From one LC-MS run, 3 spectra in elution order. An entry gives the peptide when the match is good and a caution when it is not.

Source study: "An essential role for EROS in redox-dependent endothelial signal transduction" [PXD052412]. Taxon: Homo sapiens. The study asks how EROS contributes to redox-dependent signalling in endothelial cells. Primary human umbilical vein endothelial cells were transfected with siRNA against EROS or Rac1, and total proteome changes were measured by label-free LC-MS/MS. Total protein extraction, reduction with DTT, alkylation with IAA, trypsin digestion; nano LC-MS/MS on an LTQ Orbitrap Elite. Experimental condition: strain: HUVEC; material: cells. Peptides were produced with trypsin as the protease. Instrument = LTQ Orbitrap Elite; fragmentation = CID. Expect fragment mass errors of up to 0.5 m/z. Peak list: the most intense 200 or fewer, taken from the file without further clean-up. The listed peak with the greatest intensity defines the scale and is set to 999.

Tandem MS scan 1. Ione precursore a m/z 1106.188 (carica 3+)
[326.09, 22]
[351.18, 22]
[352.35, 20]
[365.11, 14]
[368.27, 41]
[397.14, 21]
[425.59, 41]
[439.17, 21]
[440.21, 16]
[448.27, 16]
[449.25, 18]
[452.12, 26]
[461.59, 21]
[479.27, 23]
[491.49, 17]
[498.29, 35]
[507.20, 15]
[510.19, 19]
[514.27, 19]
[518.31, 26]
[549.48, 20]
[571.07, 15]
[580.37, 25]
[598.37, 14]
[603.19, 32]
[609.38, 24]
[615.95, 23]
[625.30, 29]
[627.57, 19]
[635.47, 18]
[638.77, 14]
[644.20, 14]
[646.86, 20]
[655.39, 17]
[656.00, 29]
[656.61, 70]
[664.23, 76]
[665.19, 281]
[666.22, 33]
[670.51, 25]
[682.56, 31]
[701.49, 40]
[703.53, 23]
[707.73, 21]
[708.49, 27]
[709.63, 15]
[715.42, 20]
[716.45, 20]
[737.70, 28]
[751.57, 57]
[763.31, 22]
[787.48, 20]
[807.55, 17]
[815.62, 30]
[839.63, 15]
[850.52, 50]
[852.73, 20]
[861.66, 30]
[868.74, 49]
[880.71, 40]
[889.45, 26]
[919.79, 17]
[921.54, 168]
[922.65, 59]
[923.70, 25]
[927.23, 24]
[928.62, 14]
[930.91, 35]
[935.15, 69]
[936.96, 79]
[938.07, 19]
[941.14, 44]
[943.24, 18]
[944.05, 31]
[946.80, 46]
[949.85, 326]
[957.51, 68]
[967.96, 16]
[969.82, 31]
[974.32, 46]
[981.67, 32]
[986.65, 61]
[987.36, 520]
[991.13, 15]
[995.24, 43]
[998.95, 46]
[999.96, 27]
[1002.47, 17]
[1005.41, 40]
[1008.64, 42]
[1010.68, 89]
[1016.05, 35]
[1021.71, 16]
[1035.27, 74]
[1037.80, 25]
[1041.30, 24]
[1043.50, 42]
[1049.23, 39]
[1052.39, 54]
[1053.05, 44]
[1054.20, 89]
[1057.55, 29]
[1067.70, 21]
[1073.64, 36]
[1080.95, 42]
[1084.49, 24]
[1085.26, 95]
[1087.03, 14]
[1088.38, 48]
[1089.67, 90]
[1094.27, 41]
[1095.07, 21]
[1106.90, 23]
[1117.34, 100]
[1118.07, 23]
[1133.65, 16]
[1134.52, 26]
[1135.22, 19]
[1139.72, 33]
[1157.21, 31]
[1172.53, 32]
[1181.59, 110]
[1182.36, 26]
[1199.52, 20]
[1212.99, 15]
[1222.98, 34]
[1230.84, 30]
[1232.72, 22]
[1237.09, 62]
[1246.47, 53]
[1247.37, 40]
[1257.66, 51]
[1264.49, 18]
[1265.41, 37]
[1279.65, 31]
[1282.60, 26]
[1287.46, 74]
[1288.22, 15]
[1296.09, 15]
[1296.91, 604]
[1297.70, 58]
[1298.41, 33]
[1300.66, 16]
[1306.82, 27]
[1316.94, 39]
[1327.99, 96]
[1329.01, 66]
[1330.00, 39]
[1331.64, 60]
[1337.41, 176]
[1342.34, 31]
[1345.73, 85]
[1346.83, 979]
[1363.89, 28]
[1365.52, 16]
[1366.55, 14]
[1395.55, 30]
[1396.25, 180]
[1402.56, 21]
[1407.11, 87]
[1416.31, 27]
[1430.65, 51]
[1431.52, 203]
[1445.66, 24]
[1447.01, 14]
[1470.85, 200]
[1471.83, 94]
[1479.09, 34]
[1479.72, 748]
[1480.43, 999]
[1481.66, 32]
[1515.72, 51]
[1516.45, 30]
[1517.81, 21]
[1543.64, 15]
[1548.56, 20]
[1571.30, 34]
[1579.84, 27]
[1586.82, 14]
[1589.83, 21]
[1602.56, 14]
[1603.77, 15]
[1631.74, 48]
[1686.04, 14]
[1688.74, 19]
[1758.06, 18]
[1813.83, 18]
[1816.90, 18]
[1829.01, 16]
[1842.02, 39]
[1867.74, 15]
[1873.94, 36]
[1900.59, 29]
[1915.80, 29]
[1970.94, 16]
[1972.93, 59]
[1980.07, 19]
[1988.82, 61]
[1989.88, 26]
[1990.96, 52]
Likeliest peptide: not identified
Precursor neutral mass: 3315.542 Da

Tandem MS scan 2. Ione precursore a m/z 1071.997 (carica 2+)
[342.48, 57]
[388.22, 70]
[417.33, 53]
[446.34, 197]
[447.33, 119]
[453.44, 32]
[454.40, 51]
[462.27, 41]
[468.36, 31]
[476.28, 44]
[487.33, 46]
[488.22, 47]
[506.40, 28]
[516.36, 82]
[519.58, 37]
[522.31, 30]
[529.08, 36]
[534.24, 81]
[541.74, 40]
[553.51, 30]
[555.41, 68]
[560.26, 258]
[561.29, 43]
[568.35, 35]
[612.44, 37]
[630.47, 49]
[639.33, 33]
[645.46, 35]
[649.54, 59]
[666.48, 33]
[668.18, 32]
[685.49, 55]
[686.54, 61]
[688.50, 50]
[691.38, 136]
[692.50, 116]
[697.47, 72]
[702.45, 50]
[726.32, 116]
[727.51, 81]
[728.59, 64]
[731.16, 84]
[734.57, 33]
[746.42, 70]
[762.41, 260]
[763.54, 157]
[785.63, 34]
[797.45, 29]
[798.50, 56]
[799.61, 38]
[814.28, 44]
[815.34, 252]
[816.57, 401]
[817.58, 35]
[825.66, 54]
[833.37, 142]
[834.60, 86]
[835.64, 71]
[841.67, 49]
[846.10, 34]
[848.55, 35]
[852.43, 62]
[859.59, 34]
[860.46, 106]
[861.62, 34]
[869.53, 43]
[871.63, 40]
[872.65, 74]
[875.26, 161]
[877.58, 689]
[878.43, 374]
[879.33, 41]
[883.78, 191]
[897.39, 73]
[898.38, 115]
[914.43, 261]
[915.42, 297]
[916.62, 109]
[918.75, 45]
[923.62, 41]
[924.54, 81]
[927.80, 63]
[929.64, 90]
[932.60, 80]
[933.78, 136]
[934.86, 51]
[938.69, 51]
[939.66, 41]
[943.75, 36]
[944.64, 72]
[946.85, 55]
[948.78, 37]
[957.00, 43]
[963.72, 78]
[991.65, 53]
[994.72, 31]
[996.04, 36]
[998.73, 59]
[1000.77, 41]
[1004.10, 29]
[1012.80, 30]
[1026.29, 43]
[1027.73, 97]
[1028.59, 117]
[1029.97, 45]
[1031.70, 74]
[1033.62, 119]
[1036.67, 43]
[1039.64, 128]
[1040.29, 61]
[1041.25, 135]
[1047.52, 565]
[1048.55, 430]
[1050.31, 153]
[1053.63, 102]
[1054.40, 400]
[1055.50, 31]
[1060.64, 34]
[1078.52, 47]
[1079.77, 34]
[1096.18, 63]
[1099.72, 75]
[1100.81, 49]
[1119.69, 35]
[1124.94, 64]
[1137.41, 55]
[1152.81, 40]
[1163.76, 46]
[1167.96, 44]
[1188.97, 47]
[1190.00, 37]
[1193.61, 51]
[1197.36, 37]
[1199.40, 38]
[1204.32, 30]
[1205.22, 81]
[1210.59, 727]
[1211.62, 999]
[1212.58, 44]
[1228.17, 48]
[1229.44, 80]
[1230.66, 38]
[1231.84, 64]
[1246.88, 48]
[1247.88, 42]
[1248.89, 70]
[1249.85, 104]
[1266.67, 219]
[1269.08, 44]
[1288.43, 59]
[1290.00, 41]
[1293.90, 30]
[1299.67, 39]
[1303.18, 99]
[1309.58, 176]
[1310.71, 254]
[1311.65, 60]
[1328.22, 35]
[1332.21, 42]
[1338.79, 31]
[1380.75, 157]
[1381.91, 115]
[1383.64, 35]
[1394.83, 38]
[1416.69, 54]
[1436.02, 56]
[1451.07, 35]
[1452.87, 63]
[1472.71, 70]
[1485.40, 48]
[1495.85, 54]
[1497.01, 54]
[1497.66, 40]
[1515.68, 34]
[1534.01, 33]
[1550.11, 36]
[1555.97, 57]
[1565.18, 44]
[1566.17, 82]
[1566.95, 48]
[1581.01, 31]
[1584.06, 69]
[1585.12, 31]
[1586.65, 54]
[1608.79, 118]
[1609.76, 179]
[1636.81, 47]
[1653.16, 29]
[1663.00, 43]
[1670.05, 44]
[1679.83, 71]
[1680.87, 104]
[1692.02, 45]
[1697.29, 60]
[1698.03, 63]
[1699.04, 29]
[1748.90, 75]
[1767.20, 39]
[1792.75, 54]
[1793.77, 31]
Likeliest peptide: ETFGVNN(deam)AVYGIDAMNPSSR, probability 0.65; ETFGVN(deam)NAVYGIDAMNPSSR, probability 0.15
Positional isomers that this scan does not fully resolve.
Precursor neutral mass: 2141.979 Da
Fragment matches, assuming the first:
- 446.34: y(4)
- 506.40: a(5)
- 516.36: b(5)-H2O
- 534.24: b(5)
- 560.26: y(5)
- 561.29: y(5) M+1
- 691.38: y(6)
- 746.42: b(7)-NH3
- 762.41: y(7)
- 763.54: y(7) M+1
- 860.46: y(8)-NH3
- 861.62: y(8)-NH3 M+1
- 877.58: y(8)
- 878.43: y(8) M+1
- 883.78: y(17)++
- 915.42: b(9)-H2O
- 1047.52: y(10)
- 1048.55: y(10) M+1
- 1078.52: b(10)-H2O
- 1193.61: y(11)-NH3
- 1210.59: y(11)
- 1266.67: b(12)
- 1309.58: y(12)
- 1380.75: y(13)
- 1381.91: y(13) M+1
- 1609.76: y(15)
- 1679.83: b(16)-H2O
- 1680.87: b(16)-NH3

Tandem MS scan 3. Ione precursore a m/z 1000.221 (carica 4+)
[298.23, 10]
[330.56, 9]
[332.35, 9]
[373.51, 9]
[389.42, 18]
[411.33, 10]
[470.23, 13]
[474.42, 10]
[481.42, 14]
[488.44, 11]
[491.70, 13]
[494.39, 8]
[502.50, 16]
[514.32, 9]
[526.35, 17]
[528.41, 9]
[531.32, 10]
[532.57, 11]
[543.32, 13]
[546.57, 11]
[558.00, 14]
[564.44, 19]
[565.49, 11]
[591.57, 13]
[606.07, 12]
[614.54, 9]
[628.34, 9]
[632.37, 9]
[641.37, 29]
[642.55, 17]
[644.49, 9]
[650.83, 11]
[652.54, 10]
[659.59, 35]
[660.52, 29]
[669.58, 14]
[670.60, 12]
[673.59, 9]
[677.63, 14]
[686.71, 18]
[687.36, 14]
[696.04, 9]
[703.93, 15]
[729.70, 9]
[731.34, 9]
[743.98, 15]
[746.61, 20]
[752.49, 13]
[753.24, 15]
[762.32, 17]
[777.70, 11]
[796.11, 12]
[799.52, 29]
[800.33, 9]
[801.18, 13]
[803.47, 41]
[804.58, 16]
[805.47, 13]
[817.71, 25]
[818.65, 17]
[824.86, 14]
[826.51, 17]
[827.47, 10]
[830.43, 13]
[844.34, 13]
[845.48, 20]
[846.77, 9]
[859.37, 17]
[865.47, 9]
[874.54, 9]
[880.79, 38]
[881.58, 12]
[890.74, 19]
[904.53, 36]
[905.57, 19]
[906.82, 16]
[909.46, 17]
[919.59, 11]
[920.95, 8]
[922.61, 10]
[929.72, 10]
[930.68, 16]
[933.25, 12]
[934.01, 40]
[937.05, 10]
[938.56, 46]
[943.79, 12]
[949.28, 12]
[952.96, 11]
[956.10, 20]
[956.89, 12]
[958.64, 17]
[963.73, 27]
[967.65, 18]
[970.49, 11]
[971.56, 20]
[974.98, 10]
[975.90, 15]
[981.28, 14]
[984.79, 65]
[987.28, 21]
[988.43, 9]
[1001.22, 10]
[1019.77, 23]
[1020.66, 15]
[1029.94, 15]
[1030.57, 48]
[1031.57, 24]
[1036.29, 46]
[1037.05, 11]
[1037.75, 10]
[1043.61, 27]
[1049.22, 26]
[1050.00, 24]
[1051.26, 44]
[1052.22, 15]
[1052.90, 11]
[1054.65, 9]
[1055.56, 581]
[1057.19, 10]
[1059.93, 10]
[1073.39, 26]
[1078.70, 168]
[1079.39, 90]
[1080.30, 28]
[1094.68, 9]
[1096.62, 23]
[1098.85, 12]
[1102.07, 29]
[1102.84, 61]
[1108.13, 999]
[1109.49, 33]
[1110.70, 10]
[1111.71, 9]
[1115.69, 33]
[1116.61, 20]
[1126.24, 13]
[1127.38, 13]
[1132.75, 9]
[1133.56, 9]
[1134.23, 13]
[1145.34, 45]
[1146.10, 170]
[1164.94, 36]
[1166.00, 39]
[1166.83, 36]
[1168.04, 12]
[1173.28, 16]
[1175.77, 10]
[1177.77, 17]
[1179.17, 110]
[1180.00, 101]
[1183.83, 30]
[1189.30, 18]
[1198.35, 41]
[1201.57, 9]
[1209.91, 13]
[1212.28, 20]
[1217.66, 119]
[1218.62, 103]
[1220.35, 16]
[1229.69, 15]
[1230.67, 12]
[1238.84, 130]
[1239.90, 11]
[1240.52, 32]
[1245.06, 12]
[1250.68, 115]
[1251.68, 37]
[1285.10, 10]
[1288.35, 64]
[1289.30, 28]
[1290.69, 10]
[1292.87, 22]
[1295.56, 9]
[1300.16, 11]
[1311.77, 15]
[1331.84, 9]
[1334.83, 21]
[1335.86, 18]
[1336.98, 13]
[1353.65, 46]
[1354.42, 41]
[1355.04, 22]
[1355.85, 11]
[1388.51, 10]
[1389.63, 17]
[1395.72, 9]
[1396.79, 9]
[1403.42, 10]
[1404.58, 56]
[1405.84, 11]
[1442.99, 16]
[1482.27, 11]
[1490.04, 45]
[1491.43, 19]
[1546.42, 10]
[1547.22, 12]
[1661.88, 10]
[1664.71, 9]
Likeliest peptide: FTVDTISAGQGDVMVFVEDPEGNKEEAQVTPDSDKNK at M+1, probability 0.80
Precursor neutral mass: 3996.855 Da (M+1 peak)
Fragment matches:
- 803.47: y(7)
- 804.58: y(7) M+1
- 904.53: y(8)
- 905.57: y(8) M+1
- 1051.26: y(19)++
- 1078.70: y(30)+++
- 1115.69: y(20)++
- 1179.17: y(33)+++
- 1217.66: y(34)+++
- 1238.84: y(22)++
- 1250.68: y(35)+++
- 1288.35: y(23)++
- 1353.65: y(24)++
- 1404.58: b(14)-H2O